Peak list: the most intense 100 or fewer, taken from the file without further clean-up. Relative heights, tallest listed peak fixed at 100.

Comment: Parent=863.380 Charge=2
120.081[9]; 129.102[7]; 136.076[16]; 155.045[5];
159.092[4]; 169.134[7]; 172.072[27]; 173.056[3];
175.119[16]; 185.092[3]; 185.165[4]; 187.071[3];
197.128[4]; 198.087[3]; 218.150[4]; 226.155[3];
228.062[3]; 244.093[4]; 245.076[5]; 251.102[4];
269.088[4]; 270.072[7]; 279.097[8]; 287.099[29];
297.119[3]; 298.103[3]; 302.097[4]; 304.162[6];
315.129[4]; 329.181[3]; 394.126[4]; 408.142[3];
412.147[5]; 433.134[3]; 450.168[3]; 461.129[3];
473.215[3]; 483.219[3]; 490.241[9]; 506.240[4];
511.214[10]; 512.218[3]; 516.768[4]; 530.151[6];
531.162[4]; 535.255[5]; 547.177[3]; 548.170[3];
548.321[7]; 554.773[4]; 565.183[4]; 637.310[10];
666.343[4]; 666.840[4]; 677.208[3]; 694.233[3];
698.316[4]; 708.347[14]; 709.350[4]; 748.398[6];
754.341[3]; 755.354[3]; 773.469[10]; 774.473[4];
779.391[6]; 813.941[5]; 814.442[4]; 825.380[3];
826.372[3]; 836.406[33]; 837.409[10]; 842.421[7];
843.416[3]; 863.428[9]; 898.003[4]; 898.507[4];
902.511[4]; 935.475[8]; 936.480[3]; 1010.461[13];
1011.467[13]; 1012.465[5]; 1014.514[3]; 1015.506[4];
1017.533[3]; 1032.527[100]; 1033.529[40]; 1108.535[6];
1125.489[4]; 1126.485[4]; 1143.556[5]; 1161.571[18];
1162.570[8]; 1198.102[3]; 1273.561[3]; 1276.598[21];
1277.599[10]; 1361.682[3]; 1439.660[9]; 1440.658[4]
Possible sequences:
#1 NGDYDEPVGAAFWER (0.99)
Modified residues: none; Theoretical neutral mass: 1724.7431 Da; Matched intensity: 66%; Backbone bonds with an ion: 13 of 14; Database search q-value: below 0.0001; Source protein: Cytochrome bc1 complex Rieske iron-sulfur subunit (qcrA, Q0RFJ3); Residues: 401-415; Neutral mass: 1724.745 Da
Peak annotations: y9 = 1032.527, y9 13C = 1033.529, y7 = 836.406, b3 = 287.099, b2 = 172.072, y11 = 1276.598, y10 = 1161.571, y1 = 175.119, imm. Y = 136.076, y5 = 708.347, y7 13C = 837.409, y11 13C = 1277.599, y4 = 637.310, y3 = 490.241, imm. F = 120.081, y12 = 1439.660, y8 = 935.475, int DY = 279.097, y10 13C = 1162.570, int PV-CO = 169.134, b3-NH3 = 270.072, y6 = 779.391, y2 = 304.162, y10-H2O = 1143.556, b2-NH3 = 155.045, int DE = 245.076, y12 13C = 1440.658, int PV = 197.128, int DY-CO = 251.102, b3-H2O = 269.088, int DYD = 394.126, imm. W = 159.092, y9^2+ = 516.768, y5 13C = 709.350, y9-NH3 = 1015.506, b5-H2O = 547.177, y9-H2O = 1014.514, int YDE = 408.142, b6-NH3 = 677.208, b4-NH3 = 433.134, b6 = 694.233, y8 13C = 936.480, int GD = 173.056, y3-NH3 = 473.215
Probable co-eluting peptide: QANEASGLAVDGEAFDPSQYGMEAK, 3+, precursor 862.39. Ions: y2 = 218.150, y5 = 535.255, y6 = 698.316, y7 = 826.372, y9 = 1010.461, y10 = 1125.489

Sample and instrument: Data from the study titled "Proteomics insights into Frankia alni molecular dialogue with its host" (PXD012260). Origin (species): Frankia alni ACN14a. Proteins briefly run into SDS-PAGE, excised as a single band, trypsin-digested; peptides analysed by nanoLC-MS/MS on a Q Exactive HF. The sample: strain: ACN14a. Digested with trypsin.